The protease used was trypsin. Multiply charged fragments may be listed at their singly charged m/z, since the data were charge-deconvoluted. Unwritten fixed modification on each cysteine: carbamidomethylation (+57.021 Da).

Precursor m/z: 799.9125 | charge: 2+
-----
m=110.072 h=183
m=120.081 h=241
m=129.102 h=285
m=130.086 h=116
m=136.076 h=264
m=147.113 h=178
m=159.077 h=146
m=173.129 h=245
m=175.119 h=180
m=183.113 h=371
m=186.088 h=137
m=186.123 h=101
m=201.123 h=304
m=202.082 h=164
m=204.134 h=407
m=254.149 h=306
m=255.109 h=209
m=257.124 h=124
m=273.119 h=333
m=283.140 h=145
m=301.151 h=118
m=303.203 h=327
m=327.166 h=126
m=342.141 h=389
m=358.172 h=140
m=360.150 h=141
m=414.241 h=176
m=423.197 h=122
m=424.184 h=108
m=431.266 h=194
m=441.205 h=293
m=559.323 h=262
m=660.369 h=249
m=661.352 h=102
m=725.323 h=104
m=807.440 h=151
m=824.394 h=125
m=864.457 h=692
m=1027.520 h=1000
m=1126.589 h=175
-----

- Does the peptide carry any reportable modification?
  None.

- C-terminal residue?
  Lysine, i.e. K.

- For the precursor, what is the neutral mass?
  1597.810 Da. Working: subtract the proton mass 1.00728 from the m/z, then multiply by 2.

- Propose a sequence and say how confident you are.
  ISANSVYGFTGAQVGK
Probability: 0.99

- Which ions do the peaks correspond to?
  120.081 [imm(F)], 129.102 [y(1)-H2O], 130.086 [y(1)-NH3], 136.076 [imm(Y)], 147.113 [y(1)], 159.077 [internal SA], 173.129 [a(2)], 183.113 [b(2)-H2O], 186.088 [internal AN], 186.123 [y(2)-H2O], 201.123 [b(2)], 202.082 [internal NS], 204.134 [y(2)], 254.149 [b(3)-H2O], 255.109 [internal SAN-H2O], 257.124 [internal GAQ], 273.119 [internal SAN], 283.140 [internal NSV-H2O], 301.151 [internal NSV], 303.203 [y(3)], 358.172 [internal TGAQ], 360.150 [internal SANS], 431.266 [y(4)], 559.323 [y(6)], 660.369 [y(7)], 807.440 [y(8)], 864.457 [y(9)], 1027.520 [y(10)], 1126.589 [y(11)]

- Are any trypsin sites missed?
  None.

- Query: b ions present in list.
  b2.

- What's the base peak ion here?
  At m/z 1027.520 the ion is y(10), which denotes the last 10 residues (YGFTGAQVGK), charge 1+.

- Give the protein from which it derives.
  DNA polymerase (LOC118267238, A0A9R0D1L1, Spodoptera frugiperda), residues 677 to 692 (shared; other genes: 2).